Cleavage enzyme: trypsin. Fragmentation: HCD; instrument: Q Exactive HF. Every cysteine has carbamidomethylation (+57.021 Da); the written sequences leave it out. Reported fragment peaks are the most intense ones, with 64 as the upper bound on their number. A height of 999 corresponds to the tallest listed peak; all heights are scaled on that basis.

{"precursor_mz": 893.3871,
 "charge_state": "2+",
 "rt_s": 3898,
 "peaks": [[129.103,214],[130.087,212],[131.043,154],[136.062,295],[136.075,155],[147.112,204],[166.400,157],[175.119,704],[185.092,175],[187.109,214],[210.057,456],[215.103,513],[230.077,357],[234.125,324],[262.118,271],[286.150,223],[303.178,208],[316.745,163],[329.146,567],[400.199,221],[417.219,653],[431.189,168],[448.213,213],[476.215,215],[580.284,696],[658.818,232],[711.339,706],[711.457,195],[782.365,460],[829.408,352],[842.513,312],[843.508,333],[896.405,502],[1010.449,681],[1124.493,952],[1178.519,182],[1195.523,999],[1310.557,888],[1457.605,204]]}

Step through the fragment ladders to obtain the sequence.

For the precursor at m/z 893.3871 in charge state 2+, the neutral mass is 1784.760 Da.

y fragments, read from the C-terminus, starting with one water and one proton (19.018):
y1 175.119: +156.101 = R
y2 303.178: +128.059 = Q
y3 417.219: +114.041 = N
y4 580.284: +163.065 = Y
y6 782.365: +202.081 = tentatively A + M, or T + T, order unknown
y7 896.405: +114.040 = N
y8 1010.449: +114.044 = N
y9 1124.493: +114.044 = N
y10 1195.523: +71.030 = A
y11 1310.557: +115.034 = D
Interval from the last y ion to the full peptide (MH+): 475.21 = an unassigned stretch

The b ladder begins at 1.007 (a proton) and is read from the N-terminus:
b2 215.103: +214.096 = tentatively D + V, order unknown
b3 329.146: +114.043 = N
b4 476.215: +147.069 = F

Partial sequence: <gap 214.096>NFDANNN<gap 202.081>YNQR.

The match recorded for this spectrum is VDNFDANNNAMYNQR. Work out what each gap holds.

VD accounts for the 214.096 gap (calc. 214.095).
AM accounts for the 202.081 gap (calc. 202.078).
The peptide's calculated mass is 1784.754 Da.

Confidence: 0.99
Ions assigned: 175.119 is y1; 303.178 is y2; 417.219 is y3; 580.284 is y4; 782.365 is y6; 896.405 is y7; 1010.449 is y8; 1124.493 is y9; 1195.523 is y10; 1310.557 is y11; 215.103 is b2; 329.146 is b3; 476.215 is b4; 286.150 is y2-NH3; 400.199 is y3-NH3; 187.109 is a2; 230.077 is DN internal; 234.125 is NF-CO internal; 262.118 is NF internal; 136.075 is Imm-Y